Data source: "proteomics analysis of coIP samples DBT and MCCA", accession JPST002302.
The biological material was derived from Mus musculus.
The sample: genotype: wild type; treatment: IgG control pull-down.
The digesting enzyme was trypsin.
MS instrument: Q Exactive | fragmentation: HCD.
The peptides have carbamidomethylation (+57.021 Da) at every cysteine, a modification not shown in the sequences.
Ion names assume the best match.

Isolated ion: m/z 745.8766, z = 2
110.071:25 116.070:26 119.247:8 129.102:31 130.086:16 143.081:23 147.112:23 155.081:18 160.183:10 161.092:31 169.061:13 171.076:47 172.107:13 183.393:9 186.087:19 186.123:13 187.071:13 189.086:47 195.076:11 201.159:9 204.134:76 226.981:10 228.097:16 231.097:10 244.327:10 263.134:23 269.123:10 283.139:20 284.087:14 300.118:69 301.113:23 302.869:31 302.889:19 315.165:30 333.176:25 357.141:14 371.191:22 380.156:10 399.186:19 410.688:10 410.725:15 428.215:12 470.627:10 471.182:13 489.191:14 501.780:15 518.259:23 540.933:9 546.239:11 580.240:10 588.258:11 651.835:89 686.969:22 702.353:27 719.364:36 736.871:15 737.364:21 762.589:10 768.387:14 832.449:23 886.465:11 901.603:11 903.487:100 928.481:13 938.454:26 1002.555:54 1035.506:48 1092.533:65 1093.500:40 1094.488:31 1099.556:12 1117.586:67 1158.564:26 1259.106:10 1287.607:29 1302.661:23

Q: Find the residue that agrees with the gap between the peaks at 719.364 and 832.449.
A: The residue matching the gap of 113.085 is leucine or isoleucine (L/I), residue mass 113.084.

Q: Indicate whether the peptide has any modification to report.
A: None to report.

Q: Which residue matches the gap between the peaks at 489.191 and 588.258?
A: Measured gap 99.067 versus residue mass 99.068: a match to valine (V).

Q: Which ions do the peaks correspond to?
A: 129.102 -> y1-H2O | 130.086 -> y1-NH3 | 147.112 -> y1 | 161.092 -> a2 | 169.061 -> int(EG-H2O) | 171.076 -> b2-H2O | 186.087 -> int(GQ) | 186.123 -> y2-H2O | 187.071 -> int(EG) | 189.086 -> b2 | 204.134 -> y2 | 228.097 -> b3-H2O | 231.097 -> int(TE) | 301.113 -> int(GQD) | 315.165 -> y3-H2O | 333.176 -> y3 | 357.141 -> b4-NH3 | 471.182 -> b5-H2O | 489.191 -> b5 | 501.780 -> y9++ | 546.239 -> y5-NH3 | 588.258 -> b6 | 651.835 -> y12++ | 702.353 -> y13++ | 719.364 -> y6 | 736.871 -> prec-H2O++ | 737.364 -> prec-NH3++ | 832.449 -> y7 | 886.465 -> y8-NH3 | 903.487 -> y8 | 928.481 -> b9 | 1002.555 -> y9 | 1117.586 -> y10 | 1158.564 -> b11 | 1287.607 -> b12 | 1302.661 -> y12

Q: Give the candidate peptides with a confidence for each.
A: STGQDVALRTEEGK (prob. 99%)

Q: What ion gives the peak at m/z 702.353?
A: The ion observed at m/z 702.353 is y13++. It represents the last 13 residues (TGQDVALRTEEGK), charge 2+.

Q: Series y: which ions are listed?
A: y1, y2, y3, y6, y7, y8, y9, y10, y12 and y13.